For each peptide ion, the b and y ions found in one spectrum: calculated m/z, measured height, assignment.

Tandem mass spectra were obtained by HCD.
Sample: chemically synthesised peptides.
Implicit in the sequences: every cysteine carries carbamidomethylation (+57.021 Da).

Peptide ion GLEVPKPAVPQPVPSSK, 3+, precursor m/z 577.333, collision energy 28
147.113 1 y1
171.113 18 b2
234.145 3 y2
300.155 24 b3
307.679 6 y6++
321.177 1 y3
396.734 1 b8++
399.224 7 b4
418.230 51 y4
420.235 59 y8++
469.769 1 y9++
494.795 1 b10++
496.277 2 b5
517.298 3 y5
553.814 5 y11++
614.351 100 y6
617.861 3 y12++
624.372 1 b6
666.388 18 y13++
715.922 4 y14++
721.424 3 b7
742.409 2 y7
780.443 5 y15++
792.461 16 b8
839.462 30 y8
891.530 42 b9
938.531 1 y9
1106.620 11 y11
1116.641 3 b11

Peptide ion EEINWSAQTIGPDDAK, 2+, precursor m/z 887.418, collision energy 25
147.113 3 y1
218.150 6 y2
259.092 25 b2
333.177 3 y3
372.177 10 b3
448.204 1 y4
486.219 12 b4
545.257 19 y5
602.278 100 y6
644.812 4 y12++
672.299 19 b5
701.833 6 y13++
715.362 21 y7
758.376 8 y14++
759.331 7 b6
816.410 32 y8
830.368 6 b7
944.468 18 y9
958.427 5 b8
1015.505 38 y10
1059.474 6 b9
1102.537 93 y11
1172.558 5 b10
1229.580 3 b11
1288.617 34 y12
1402.660 27 y13
1515.744 4 y14

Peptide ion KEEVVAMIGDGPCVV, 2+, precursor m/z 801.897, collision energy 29
118.086 12 y1
217.155 23 y2
258.145 11 b2
387.187 14 b3
474.238 36 y4
486.256 30 b4
531.260 16 y5
565.282 10 b11++
585.324 70 b5
646.286 8 y6
656.361 61 b6
693.823 12 b13++
703.308 55 y7
787.402 84 b7
816.392 45 y8
900.486 100 b8
947.432 12 y9
957.507 20 b9
1018.470 11 y10
1072.534 40 b10
1129.556 38 b11
1386.639 13 b13

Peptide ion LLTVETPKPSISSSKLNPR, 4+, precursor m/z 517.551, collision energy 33
175.119 16 y1
227.175 37 b2
272.172 19 y2
357.716 7 y6++
386.215 14 y3
395.891 5 y11+++
401.233 10 y7++
444.749 15 y8++
470.940 5 y13+++
499.299 32 y4
501.291 5 y9++
504.623 19 y14+++
547.637 10 y15+++
580.660 23 y16+++
593.333 65 y11++
614.342 100 y17+++
627.394 6 y5
652.037 22 y18+++
657.380 12 y12++
657.382 12 b6
705.907 56 y13++
714.426 11 y6
756.431 25 y14++
801.458 10 y7
820.952 40 y15++
870.486 10 y16++
888.490 13 y8
1185.659 26 y11

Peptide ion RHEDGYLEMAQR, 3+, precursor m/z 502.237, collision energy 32
147.587 1 b2++
175.119 19 y1
187.611 1 y3++
212.109 2 b3++
253.131 2 y4++
269.622 10 b4++
294.167 7 b2
298.133 18 b5++
303.178 11 y2
374.215 39 y3
379.664 12 b6++
423.210 5 b3
436.206 5 b7++
484.237 1 y8++
500.728 6 b8++
505.255 85 y4
538.237 17 b4
595.258 58 b5
634.298 100 y5
747.382 41 y6
758.322 97 b6
871.406 16 b7
910.445 1 y7
967.467 2 y8
1000.448 10 b8

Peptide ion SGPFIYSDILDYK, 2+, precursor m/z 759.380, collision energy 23
147.113 9 y1
242.114 11 b3
310.176 20 y2
389.182 30 b4
425.203 12 y3
502.266 59 b5
538.287 7 y4
651.371 6 y5
665.329 12 b6
687.353 77 y11++
715.864 7 y12++
752.361 3 b7
766.398 10 y6
853.430 28 y7
980.472 5 b9
1016.494 100 y8
1093.556 5 b10
1129.578 24 y9
1208.583 6 b11
1276.646 6 y10